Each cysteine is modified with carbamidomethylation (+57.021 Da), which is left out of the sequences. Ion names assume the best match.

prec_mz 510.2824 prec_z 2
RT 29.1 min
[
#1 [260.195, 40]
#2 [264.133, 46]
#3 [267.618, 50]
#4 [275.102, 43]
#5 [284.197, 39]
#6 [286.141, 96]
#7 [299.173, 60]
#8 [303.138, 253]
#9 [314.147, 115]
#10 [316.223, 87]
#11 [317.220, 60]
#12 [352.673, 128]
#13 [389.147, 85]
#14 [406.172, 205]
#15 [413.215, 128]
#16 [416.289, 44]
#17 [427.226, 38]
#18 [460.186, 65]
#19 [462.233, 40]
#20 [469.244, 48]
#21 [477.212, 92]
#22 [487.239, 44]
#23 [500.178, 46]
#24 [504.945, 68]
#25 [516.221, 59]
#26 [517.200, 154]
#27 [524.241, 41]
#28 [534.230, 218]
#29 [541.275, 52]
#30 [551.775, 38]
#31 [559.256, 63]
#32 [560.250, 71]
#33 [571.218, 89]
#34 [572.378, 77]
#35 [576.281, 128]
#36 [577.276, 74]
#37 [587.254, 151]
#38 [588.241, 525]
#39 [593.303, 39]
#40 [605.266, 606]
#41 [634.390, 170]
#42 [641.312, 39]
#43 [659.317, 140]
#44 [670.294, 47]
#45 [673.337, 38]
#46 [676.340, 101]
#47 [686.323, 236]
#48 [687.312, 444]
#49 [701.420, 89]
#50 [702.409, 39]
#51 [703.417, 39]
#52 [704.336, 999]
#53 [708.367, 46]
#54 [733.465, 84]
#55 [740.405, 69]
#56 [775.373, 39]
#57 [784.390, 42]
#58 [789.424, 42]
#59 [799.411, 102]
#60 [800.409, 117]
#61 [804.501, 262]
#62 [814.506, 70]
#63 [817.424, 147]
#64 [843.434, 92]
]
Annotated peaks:
* 316.223 = y3
* 406.172 = b3
* 534.230 = b4
* 605.266 = b5
* 704.336 = b6
* 817.424 = b7
* 275.102 = b2-NH3
* 389.147 = b3-NH3
* 516.221 = b4-H2O
* 517.200 = b4-NH3
* 587.254 = b5-H2O
* 588.241 = b5-NH3
* 686.323 = b6-H2O
* 687.312 = b6-NH3
* 799.411 = b7-H2O
* 264.133 = a2
* 577.276 = a5
* 676.340 = a6
* 789.424 = a7
* 284.197 = internal-AVI
* 299.173 = internal-QAV
* 314.147 = internal-NQA
* 413.215 = internal-NQAV
* 477.212 = internal-YNQA
Peptide call: QYNQAVIAL, probable
Modifications: none
Elemental formula: C46H74N12O14
Calculated mass: 1018.5447 Da
Precursor error: +5.4 ppm
Explained intensity: 61%
Backbone bonds with an ion: 5 of 8
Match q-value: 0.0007
Protein match: UTP--glucose-1-phosphate uridylyltransferase (galU, Q1DCE1)
Position in protein: 159-167
Cleavage: one end was not made by the enzyme
Order taken from the database: Q1-N3, A8-L9

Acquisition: The sample analysed here came from Myxococcus xanthus DK 1622. Experimental condition: strain: DK1622 background; material: cells. Digest: trypsin. Instrument: Orbitrap Exploris 480 (fragmentation by HCD).